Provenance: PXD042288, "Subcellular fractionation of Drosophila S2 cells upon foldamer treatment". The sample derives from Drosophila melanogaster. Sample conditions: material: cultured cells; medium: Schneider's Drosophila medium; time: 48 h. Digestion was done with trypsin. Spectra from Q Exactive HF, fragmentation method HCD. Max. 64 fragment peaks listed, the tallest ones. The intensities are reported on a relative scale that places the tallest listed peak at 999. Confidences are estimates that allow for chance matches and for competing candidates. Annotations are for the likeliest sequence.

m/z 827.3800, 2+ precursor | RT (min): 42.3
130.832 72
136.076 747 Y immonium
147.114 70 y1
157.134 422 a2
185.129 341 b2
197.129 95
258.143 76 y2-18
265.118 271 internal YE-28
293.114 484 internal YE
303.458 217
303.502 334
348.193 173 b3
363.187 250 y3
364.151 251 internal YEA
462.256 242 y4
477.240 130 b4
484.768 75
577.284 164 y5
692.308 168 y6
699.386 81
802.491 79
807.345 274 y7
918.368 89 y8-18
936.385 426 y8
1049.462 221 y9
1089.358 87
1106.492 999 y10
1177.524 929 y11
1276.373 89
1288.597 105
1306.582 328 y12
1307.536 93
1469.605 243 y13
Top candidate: AIYEAGLEDDDVSEK - confident
Calculated mass: 1652.7417 Da
Mass error: +2.2 ppm
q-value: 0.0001
Observed mass: 1652.745 Da
Residues the ladder does not order: A1-I2, S13-E14